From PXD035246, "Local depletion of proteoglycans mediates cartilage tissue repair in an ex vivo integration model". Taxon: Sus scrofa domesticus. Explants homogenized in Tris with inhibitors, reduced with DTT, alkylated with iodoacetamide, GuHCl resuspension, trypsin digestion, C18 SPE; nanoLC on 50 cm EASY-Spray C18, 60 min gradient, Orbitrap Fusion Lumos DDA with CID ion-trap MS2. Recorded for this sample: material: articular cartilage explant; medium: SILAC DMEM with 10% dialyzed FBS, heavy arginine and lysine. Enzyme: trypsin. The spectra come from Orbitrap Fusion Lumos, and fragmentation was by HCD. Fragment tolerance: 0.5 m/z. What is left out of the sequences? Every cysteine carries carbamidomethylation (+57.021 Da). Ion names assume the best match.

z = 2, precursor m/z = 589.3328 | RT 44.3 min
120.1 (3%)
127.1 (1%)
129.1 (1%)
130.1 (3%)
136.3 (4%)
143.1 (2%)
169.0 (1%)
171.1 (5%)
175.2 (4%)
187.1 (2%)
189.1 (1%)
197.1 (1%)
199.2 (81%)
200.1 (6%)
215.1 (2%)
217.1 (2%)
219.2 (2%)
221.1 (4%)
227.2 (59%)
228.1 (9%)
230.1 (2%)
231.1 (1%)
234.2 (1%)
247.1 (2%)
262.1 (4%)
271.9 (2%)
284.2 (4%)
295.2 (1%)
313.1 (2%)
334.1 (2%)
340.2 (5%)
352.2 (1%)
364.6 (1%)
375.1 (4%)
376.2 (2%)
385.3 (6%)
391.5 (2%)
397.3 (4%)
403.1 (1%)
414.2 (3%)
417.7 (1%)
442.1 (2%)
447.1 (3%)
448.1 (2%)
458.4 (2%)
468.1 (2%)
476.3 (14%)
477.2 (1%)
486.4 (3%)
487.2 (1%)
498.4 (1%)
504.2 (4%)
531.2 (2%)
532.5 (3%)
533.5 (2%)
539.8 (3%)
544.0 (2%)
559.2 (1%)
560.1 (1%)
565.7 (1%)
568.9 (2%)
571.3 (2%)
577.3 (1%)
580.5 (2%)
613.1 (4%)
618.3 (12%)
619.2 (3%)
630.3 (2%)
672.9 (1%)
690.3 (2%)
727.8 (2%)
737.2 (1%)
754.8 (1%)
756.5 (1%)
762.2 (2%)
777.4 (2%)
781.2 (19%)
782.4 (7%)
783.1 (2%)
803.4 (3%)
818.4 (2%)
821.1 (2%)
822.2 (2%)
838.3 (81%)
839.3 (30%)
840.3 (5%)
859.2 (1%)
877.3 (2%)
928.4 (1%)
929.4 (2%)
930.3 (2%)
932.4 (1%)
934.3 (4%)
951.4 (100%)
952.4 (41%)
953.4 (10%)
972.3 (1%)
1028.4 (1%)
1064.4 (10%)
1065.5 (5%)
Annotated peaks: 262.1 -> y(2) +SR, 375.1 -> y(3) +I, 504.2 -> y(4) +E, 618.3 -> y(5) +N, 781.2 -> y(6) +Y, 838.3 -> y(7) +G, 951.4 -> y(8) +L, 476.3 -> y(8)++, 1064.4 -> y(9) +L, 227.2 -> b(2) +IL, 340.2 -> b(3) +L, 397.3 -> b(4) +G, 803.4 -> b(7) +YNE, 199.2 -> a(2), 619.2 -> y(5) M+1, 782.4 -> y(6) M+1, 839.3 -> y(7) M+1, 952.4 -> y(8) M+1, 1065.5 -> y(9) M+1
Leading candidate: ILLGYNEISR
How sure: high, 99%
Modified residues: none
Mass error: +0.7 ppm
Bonds covered: 8 of 9
Organism: Sus scrofa